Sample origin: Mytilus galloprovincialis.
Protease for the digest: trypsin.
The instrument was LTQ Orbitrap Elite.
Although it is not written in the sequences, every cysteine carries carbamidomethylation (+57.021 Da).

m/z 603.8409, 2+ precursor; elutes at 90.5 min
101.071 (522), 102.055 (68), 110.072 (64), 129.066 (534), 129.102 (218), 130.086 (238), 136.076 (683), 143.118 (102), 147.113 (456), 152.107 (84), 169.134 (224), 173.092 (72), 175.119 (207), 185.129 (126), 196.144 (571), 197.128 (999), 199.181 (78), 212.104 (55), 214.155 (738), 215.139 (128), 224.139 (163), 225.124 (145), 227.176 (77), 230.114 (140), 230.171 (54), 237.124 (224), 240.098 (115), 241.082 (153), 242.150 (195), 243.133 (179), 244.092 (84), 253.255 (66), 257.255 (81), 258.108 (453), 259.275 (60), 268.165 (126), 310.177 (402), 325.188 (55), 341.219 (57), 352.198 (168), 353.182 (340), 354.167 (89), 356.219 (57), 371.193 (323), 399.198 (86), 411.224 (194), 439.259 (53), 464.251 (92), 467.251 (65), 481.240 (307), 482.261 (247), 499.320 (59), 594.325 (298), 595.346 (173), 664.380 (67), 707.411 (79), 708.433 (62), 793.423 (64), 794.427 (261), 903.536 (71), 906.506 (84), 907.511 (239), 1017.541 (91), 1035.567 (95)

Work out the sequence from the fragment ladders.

Taking the precursor at m/z 603.8409 with its charge of 2+, we get a neutral mass of 1205.667 Da.

y ions read from the C-terminal end; the starting point is water plus a proton (19.018):
y1 147.113: +128.095 = K
y2 310.177: +163.064 = Y
y3 411.224: +101.047 = T
y4 482.261: +71.037 = A
y5 595.346: +113.085 = L/I
y6 708.433: +113.087 = L/I
From the end of the y ladder to the whole peptide (MH+): 498.24 = an unresolved gap

These singly charged ions give only part of the sequence: <498.24>LLATYK. Each L may be isoleucine.

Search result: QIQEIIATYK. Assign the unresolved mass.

QIQE accounts for the 498.24 gap (calc. 498.244).
The whole peptide comes to 1205.666 Da, against 1205.667 measured.

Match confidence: almost certain
Ions assigned: y1 at 147.113; y2 at 310.177; y3 at 411.224; y4 at 482.261; y5 at 595.346; y6 at 708.433; b2 at 242.150; y1-H2O at 129.102; y1-NH3 at 130.086; y4-H2O at 464.251; b2-H2O at 224.139; b2-NH3 at 225.124; b3-H2O at 352.198; b3-NH3 at 353.182; b4-H2O at 481.240; b5-H2O at 594.325; b6-H2O at 707.411; a1 at 101.071; a2 at 214.155; AT internal at 173.092; IA internal at 185.129; II-CO internal at 199.181; EI-CO internal at 215.139; II internal at 227.176; QE-CO internal at 230.114; QE-H2O internal at 240.098; EI internal at 243.133; QE internal at 258.108; EII internal at 356.219; IQE internal at 371.193; imm. E at 102.055; imm. Y at 136.076